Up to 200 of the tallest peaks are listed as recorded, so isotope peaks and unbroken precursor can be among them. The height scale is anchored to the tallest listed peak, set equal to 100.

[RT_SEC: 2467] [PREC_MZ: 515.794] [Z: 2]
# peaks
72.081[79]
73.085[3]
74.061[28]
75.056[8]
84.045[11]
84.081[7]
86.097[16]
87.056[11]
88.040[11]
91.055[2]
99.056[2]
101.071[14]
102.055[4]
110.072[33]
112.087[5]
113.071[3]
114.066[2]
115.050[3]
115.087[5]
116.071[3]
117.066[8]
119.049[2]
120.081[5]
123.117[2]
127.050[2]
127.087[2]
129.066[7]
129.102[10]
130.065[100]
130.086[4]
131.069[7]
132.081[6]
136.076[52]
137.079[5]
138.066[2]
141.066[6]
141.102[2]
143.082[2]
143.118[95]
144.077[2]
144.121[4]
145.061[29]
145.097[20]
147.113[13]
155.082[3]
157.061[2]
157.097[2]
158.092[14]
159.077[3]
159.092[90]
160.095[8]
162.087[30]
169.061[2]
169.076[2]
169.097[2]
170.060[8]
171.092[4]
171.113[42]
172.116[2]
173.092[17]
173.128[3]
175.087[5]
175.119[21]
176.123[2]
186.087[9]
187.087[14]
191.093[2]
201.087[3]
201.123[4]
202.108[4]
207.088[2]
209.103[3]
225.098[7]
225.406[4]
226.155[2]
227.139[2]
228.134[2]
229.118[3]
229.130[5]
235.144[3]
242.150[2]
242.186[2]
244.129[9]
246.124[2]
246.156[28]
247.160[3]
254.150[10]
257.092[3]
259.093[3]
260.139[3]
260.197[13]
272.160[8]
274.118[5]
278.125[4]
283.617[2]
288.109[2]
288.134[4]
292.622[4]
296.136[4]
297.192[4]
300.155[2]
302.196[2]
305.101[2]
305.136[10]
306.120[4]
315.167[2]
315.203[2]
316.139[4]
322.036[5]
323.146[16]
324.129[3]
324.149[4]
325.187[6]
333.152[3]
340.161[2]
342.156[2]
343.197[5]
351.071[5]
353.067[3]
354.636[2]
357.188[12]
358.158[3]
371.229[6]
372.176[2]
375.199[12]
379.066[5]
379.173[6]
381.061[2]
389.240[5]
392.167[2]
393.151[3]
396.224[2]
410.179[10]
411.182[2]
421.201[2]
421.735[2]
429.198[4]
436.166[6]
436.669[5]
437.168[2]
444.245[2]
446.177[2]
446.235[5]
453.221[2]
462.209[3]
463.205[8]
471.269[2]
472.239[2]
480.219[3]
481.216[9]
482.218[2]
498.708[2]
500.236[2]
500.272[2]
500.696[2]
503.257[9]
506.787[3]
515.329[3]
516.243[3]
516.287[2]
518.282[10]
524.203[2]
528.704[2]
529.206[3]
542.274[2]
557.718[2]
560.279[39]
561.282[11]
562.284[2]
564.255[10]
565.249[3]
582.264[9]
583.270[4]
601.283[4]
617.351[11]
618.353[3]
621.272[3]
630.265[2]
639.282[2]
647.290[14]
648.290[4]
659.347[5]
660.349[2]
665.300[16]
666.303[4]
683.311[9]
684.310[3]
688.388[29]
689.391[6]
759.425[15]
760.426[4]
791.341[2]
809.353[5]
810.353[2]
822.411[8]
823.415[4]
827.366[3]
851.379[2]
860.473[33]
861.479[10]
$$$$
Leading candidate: GITALQ(deam)ADIK - 0.95
Modifications: deamidation on Q6 | Chemical formula: C45H79N11O16 | Calculated mass: 1029.5706 Da | Explained intensity: 24% | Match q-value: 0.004 | Protein match: Polyribonucleotide nucleotidyltransferase 1, mitochondrial (PNPT1, Q8TCS8) | Protein positions: 553-562 | Taxon: Homo sapiens | Observed mass: 1029.573 Da | Residues the ladder does not order: G1-I2, L5-D8
Labelled peaks:
74.061	T immonium
84.081	K-NH3 immonium
86.097	L/I immonium
88.040	D immonium
129.102	y1-H2O
130.086	y1-NH3
143.118	a2
144.121	a2 13C
147.113	y1
171.113	b2
172.116	b2 13C
242.186	y2-H2O
254.150	b3-H2O
260.197	y2
272.160	b3
300.155	internal ADI
315.203	a4
325.187	b4-H2O
343.197	b4
421.735	y8-H2O^2
429.198	internal LQ(deam)AD
506.787	p-H2O^2
688.388	y6
689.391	y6 13C
759.425	y7
760.426	y7 13C
860.473	y8
861.479	y8 13C

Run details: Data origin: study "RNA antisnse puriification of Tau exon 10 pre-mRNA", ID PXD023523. The sample originates from Homo sapiens. The sample: strain: SH-SY5Y; material: cells; genotype: stably expressing Tau minigene; treatment: GAPDH mRNA probe pull-down (control); extract: RNA antisense purification after UV crosslinking. Proteolysis was carried out with trypsin. Spectra were acquired by HCD fragmentation; the instrument was Q Exactive HF.